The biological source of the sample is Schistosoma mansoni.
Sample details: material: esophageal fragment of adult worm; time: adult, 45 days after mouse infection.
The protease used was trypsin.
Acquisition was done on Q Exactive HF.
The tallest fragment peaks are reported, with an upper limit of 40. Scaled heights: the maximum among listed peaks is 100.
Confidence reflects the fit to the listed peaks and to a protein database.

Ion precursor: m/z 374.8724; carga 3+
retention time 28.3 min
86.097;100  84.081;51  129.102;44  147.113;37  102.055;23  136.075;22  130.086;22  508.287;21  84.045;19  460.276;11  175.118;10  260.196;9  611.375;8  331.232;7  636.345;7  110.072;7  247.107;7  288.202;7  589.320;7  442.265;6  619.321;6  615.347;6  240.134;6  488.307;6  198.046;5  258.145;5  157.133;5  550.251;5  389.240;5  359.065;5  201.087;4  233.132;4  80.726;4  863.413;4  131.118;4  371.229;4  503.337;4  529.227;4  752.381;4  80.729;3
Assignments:
m/z 147.11: y1 +K
m/z 260.20: y2 +I
m/z 331.23: y3 +A
m/z 460.28: y4 +E
m/z 589.32: y5 +E
m/z 752.38: y6 +Y
m/z 371.23: b3 +LKE
m/z 863.41: b7
m/z 129.10: y1-H2O
m/z 130.09: y1-NH3
m/z 442.27: y4-H2O
m/z 201.09: int. EA
m/z 240.13: int. KE-H2O
m/z 258.15: int. KE
m/z 550.25: int. KEYE
m/z 84.05: imm. E-H2O
m/z 84.08: imm. K-NH3
m/z 86.10: imm. L/I
m/z 102.06: imm. E
m/z 136.08: imm. Y
Putative IDs:
  LKEYEEAIK: 99%
Modified residues: none
Elemental formula: C51H83N11O17
Precursor mass error: -1.3 ppm
Intensity explained: 75%
Measured neutral mass: 1121.595 Da